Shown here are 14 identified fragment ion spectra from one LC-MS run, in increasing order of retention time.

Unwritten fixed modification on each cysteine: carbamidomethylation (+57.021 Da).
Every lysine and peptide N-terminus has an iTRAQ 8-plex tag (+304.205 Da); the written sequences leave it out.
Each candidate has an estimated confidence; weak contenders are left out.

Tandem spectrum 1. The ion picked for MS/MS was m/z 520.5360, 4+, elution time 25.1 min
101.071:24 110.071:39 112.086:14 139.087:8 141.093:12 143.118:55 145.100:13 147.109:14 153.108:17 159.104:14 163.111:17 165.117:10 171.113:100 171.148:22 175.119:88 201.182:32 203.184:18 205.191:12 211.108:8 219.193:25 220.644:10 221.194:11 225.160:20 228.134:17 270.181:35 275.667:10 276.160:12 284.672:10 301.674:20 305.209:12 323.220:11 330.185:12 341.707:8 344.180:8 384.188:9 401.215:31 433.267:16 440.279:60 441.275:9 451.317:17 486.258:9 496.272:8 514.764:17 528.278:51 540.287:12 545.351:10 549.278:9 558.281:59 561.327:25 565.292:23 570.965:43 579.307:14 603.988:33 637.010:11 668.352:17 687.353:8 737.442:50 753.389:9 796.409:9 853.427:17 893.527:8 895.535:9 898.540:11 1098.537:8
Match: VAVVQYSGTGQQRPER
Probability correct: 90%
Other possibilities: none
Modified residues: only the fixed ones; Intensity explained: 26%; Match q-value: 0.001
Labelled peaks:
ion	m/z
y1	175.119
y10++	558.281
int(AVV)	270.181
y3	401.215
imm Q	101.071
y9++	514.764
y5-NH3	668.352
y7-NH3	853.427
imm R-NH3	112.086
y4-NH3	540.287
y3-NH3	384.188
y10-H2O++	549.278
y8++	486.258
y6-NH3	796.409
y10-NH3	1098.537

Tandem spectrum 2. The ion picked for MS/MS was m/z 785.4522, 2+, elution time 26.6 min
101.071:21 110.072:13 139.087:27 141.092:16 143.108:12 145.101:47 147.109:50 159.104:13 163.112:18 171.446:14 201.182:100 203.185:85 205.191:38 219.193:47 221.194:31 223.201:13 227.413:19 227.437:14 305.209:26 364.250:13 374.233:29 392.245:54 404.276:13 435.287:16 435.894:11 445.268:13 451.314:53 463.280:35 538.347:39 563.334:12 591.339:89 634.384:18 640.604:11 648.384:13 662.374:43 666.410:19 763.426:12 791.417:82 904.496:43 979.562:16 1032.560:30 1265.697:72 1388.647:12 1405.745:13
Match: SAQAELQSK
Probability correct: 99%
Other possibilities: none
Modified residues: only the fixed ones; Intensity explained: 46%; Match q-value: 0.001
Labelled peaks:
ion	m/z
b3	591.339
b5	791.417
b1	392.245
y1	451.314
b4	662.374
b6	904.496
y2	538.347
b2	463.280
b7	1032.560
tag ion	305.209
imm Q	101.071
y3	666.410
a4	634.384
a2	435.287
y6	979.562
b2-H2O	445.268
a1	364.250
a5	763.426

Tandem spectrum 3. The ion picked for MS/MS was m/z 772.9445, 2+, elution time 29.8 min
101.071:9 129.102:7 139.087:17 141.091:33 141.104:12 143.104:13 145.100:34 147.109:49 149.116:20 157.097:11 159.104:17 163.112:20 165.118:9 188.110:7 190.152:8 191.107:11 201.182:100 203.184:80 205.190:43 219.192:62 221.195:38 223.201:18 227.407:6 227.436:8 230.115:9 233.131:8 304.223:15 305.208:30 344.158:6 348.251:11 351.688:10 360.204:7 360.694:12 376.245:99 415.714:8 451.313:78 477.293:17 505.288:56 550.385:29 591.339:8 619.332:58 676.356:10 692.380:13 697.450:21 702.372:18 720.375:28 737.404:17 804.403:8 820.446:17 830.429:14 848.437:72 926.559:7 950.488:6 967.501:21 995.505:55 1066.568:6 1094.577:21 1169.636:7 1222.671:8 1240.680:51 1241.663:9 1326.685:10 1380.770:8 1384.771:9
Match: AENTQFVK
Probability correct: 99%
Other possibilities: none
Modified residues: only the fixed ones; Intensity explained: 42%; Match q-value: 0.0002
Labelled peaks:
ion	m/z
b1	376.245
y1	451.313
b5	848.437
b3	619.332
b2	505.288
b6	995.505
y2	550.385
b4	720.375
b7	1094.577
y3	697.450
b4-H2O	702.372
a2	477.293
a5	820.446
b5-H2O	830.429
a4	692.380
a1	348.251
imm Q	101.071
a3	591.339
y5	926.559
y7	1169.636

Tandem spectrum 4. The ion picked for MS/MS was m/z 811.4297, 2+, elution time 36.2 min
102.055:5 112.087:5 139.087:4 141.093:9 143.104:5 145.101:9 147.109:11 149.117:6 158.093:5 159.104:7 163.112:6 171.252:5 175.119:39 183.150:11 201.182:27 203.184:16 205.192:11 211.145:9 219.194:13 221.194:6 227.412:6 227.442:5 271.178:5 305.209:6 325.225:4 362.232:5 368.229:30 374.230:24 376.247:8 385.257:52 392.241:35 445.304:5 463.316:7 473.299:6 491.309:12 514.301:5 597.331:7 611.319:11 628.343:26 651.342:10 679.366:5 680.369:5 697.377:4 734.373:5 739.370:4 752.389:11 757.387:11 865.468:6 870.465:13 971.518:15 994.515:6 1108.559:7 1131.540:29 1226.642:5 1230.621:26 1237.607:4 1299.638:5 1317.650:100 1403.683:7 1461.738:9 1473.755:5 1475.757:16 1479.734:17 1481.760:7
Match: SVCTLENEPLR
Probability correct: 99%
Other possibilities: none
Modified residues: only the fixed ones; Intensity explained: 64%; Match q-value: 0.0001
Labelled peaks:
ion	m/z
b9-NH3	1317.650
y3	385.257
y1	175.119
b1	392.241
y3-NH3	368.229
y9	1131.540
y10	1230.621
y5	628.343
y8	971.518
y7	870.465
b2	491.309
int(PL-CO)	183.150
b4	752.389
y6	757.387
y5-NH3	611.319
b3	651.342
int(PL)	211.145
b7	1108.559
a2	463.316
b5	865.468
b6	994.515
b2-H2O	473.299
y4	514.301
b4-H2O	734.373
y2-NH3	271.178
imm R-NH3	112.087
imm E	102.055
y1-NH3	158.093
y6-H2O	739.370
b8	1237.607

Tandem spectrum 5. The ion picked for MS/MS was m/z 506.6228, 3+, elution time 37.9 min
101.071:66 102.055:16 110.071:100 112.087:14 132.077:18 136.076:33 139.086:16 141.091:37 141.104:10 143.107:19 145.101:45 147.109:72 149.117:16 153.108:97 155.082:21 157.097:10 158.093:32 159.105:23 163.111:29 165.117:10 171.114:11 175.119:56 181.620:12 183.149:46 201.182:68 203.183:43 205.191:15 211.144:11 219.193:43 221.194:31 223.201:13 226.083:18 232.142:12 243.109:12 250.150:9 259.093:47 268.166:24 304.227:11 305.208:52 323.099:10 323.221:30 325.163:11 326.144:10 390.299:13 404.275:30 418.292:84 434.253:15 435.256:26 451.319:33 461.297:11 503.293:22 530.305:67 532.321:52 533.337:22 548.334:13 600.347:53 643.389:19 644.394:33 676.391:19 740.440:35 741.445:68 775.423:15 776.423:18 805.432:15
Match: VGSQEIPGITGR
Probability correct: 90%
Other possibilities: none
Modified residues: only the fixed ones; Intensity explained: 19%; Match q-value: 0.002
Labelled peaks:
ion	m/z
imm Q	101.071
y1	175.119
y6	600.347
y1-NH3	158.093
b1	404.275
y5	503.293
b4	676.391
imm E	102.055
b5	805.432
imm R-NH3	112.087
b3	548.334
y2	232.142
b2	461.297
Apparently also in the isolation window: INQDPLGIQGR/3 at m/z 505.62, with y5 530.305, y6 643.389, y7 740.440, b4 775.423

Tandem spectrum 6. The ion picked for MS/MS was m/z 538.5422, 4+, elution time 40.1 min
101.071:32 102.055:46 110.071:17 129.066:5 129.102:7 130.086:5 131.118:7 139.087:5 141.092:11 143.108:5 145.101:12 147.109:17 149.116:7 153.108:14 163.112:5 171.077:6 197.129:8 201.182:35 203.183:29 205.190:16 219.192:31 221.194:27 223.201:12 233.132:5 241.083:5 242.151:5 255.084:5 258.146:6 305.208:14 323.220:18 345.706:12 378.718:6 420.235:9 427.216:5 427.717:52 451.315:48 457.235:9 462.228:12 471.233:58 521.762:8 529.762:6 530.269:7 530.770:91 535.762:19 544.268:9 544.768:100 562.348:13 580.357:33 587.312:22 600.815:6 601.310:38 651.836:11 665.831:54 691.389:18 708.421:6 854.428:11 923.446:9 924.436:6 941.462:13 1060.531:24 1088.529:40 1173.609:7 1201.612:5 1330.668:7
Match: DRYDSFIELQEK
Probability correct: 99%
Other possibilities: none
Modified residues: only the fixed ones; Intensity explained: 56%; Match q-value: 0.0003
Labelled peaks:
ion	m/z
b6++	544.768
b5++	471.233
b8++	665.831
b4++	427.717
y1	451.315
imm E	102.055
b6	1088.529
b7++	601.310
y2	580.357
imm Q	101.071
a6	1060.531
b6-H2O++	535.762
y3-NH3	691.389
b5	941.462
y2-H2O	562.348
b5-H2O++	462.228
y3-H2O++	345.706
b4	854.428
b1	420.235
b5-H2O	923.446
b8	1330.668
b5-NH3	924.436
y3	708.421
int(LQ)	242.151
b7	1201.612

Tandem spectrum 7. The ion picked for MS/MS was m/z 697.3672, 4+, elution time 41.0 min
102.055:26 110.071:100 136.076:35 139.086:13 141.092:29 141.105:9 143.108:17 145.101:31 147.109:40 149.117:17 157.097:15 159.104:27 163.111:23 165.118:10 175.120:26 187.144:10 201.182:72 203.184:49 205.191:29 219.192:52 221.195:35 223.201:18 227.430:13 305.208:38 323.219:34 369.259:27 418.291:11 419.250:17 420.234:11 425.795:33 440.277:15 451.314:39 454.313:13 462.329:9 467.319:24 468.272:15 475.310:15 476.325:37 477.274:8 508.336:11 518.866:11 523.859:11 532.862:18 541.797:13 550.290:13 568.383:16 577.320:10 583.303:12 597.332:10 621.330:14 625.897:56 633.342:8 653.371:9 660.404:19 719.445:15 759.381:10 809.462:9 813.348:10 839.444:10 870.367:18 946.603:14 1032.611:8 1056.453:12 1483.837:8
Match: YDDDGEGITLFRPSHLTNK
Probability correct: 90%
Other possibilities: none
Modified residues: only the fixed ones; Intensity explained: 24%; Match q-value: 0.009
Labelled peaks:
ion	m/z
imm H	110.071
y1	451.314
tag ion	305.208
imm Y	136.076
imm E	102.055
b5	870.367
b1	468.272
a1	440.277
b7	1056.453
b2	583.303
b4	813.348
y11++	809.462

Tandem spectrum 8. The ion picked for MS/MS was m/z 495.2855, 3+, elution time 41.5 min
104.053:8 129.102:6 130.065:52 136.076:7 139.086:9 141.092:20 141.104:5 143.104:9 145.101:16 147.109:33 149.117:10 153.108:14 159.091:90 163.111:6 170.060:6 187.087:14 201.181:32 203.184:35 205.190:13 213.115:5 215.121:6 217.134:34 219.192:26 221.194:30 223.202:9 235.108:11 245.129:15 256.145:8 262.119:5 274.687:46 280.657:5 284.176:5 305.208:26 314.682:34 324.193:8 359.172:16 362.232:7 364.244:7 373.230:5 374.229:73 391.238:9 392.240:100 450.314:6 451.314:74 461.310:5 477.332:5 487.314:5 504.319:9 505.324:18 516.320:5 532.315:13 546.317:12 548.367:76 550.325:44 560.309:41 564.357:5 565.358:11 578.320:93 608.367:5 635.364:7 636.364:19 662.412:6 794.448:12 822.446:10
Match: SWPFNPK
Probability correct: 98%
Other possibilities: none
Modified residues: only the fixed ones; Intensity explained: 48%; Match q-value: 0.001
Labelled peaks:
ion	m/z
b1	392.240
b2	578.320
imm W	159.091
y2	548.367
y1	451.314
y2++	274.687
a2	550.325
b2-H2O	560.309
tag ion	305.208
int(PFN)	359.172
a4	794.448
b4	822.446
a1	364.244
y3	662.412
int(FN)	262.119

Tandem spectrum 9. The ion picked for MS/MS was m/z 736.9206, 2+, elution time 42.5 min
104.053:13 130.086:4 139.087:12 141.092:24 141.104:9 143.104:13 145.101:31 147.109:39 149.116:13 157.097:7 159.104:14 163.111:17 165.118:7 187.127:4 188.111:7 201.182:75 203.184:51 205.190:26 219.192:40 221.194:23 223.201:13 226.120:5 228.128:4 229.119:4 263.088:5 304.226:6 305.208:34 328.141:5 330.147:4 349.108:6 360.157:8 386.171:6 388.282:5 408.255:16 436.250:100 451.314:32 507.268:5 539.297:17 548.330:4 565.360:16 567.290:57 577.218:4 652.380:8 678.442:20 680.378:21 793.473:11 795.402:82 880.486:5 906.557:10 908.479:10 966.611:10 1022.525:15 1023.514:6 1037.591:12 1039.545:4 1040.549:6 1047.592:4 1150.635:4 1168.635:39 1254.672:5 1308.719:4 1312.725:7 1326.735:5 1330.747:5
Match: MMLDLNK
Probability correct: 99%
Other possibilities: none
Modified residues: only the fixed ones; Intensity explained: 46%; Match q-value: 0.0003
Labelled peaks:
ion	m/z
b1	436.250
b4	795.402
b2	567.290
tag ion	305.208
y1	451.314
b3	680.378
y3	678.442
a2	539.297
a1	408.255
y2	565.360
b6	1022.525
imm M	104.053
y6	1037.591
y4	793.473
y5	906.557
b5	908.479
int(MLD)	360.157
a3	652.380
a5	880.486
int(LD)	229.119
y2-NH3	548.330

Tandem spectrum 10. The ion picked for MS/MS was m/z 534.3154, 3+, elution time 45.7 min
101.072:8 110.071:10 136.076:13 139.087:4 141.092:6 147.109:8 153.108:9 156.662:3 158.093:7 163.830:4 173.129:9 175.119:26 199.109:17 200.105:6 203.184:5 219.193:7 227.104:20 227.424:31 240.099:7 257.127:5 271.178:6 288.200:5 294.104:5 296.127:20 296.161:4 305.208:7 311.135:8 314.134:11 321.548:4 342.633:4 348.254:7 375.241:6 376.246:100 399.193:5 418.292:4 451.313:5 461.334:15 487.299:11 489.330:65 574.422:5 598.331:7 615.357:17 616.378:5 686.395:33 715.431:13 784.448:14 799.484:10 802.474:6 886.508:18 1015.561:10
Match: ALPESLAQQALR
Probability correct: 99%
Other possibilities: none
Modified residues: only the fixed ones; Intensity explained: 72%; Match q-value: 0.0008
Labelled peaks:
ion	m/z
b1	376.246
b2	489.330
y6	686.395
y1	175.119
int(PE)	227.104
int(PES-H2O)	296.127
y8	886.508
y5	615.357
int(PE-CO)	199.109
a2	461.334
b5-H2O	784.448
b4	715.431
int(PES)	314.134
y4	487.299
y9	1015.561
y7	799.484
imm Q	101.072
y1-NH3	158.093
a1	348.254
y5-NH3	598.331
int(AQ)	200.105
b5	802.474
y2-NH3	271.178
int(QQ)	257.127
y2	288.200

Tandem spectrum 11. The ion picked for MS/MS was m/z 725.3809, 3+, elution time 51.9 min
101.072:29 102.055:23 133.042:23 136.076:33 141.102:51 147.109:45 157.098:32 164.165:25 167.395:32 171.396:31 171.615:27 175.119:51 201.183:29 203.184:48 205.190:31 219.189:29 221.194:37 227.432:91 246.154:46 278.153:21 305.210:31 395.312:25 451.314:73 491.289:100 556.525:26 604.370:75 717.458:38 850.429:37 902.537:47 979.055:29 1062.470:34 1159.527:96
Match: WLLQGIPAGTAEEEEAR
Probability correct: 99%
Other possibilities: none
Modified residues: only the fixed ones; Intensity explained: 42%; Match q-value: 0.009
Labelled peaks:
ion	m/z
b1	491.289
y11	1159.527
b2	604.370
y1	175.119
b5	902.537
y2	246.154
b3	717.458
y10	1062.470
tag ion	305.210
imm Q	101.072
imm E	102.055

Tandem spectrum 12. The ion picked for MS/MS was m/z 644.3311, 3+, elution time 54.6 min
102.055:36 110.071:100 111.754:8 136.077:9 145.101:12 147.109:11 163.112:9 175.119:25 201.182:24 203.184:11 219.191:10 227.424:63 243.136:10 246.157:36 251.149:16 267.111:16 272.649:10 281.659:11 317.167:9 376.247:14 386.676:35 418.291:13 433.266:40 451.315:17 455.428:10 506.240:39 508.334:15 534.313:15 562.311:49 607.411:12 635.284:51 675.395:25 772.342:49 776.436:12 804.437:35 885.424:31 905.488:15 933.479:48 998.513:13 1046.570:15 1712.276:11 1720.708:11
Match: QELEEILHEMEAR
Probability correct: 99%
Other possibilities: none
Modified residues: only the fixed ones; Intensity explained: 70%; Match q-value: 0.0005
Labelled peaks:
ion	m/z
imm H	110.071
y5	635.284
b2	562.311
y6	772.342
b5	933.479
b1	433.266
y4	506.240
y2	246.157
imm E	102.055
b4	804.437
y6++	386.676
y7	885.424
b3	675.395
y1	175.119
int(HE)	267.111
int(LH)	251.149
a2	534.313
b6	1046.570
a5	905.488
y8	998.513
int(EL)	243.136

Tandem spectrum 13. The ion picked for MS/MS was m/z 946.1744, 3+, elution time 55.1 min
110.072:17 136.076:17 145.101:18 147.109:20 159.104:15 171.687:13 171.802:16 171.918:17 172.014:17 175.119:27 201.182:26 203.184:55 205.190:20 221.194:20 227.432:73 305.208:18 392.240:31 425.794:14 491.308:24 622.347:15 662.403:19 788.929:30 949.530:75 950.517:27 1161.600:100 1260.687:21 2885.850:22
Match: SVMTEEYKVPDGMVGFIIGR
Probability correct: 90%
Other possibilities: none
Modified residues: only the fixed ones; Intensity explained: 47%; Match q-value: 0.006
Labelled peaks:
ion	m/z
y11	1161.600
y9	949.530
b1	392.240
b8++	788.929
y1	175.119
b2	491.308
y12	1260.687
y6	662.403
imm Y	136.076
b3	622.347

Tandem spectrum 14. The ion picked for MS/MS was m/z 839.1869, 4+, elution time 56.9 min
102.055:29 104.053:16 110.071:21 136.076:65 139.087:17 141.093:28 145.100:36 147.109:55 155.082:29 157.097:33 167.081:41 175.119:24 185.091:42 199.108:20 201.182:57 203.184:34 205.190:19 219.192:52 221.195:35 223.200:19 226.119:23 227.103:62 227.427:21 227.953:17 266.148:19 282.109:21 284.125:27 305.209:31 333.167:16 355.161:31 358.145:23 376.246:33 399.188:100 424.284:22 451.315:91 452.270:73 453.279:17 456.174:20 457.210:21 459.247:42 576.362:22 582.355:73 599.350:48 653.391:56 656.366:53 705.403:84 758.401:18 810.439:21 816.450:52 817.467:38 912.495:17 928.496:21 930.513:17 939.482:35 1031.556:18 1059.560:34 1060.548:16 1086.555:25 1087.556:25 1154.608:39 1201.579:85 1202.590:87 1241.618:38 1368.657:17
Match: ASLEPGAEPEMVINSGLISPEGLAIDHFR
Probability correct: 90%
Other possibilities: none
Modified residues: only the fixed ones; Intensity explained: 22%; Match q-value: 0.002
Labelled peaks:
ion	m/z
b4	705.403
y3	459.247
y10	1154.608
y11	1241.618
b8	1059.560
b1	376.246
tag ion	305.209
imm E	102.055
y1	175.119
b3	576.362
y8	928.496
imm H	110.071
y6	758.401
a8	1031.556
b7	930.513
b7-H2O	912.495
imm M	104.053

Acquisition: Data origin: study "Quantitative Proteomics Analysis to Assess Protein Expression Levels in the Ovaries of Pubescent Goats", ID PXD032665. Origin (species): Capra hircus. Conditions of this sample: strain: Anhui white goat; material: ovary; itraq mix: prepubertal and pubertal ovaries. Protease: trypsin. Acquisition instrument: Q Exactive HF.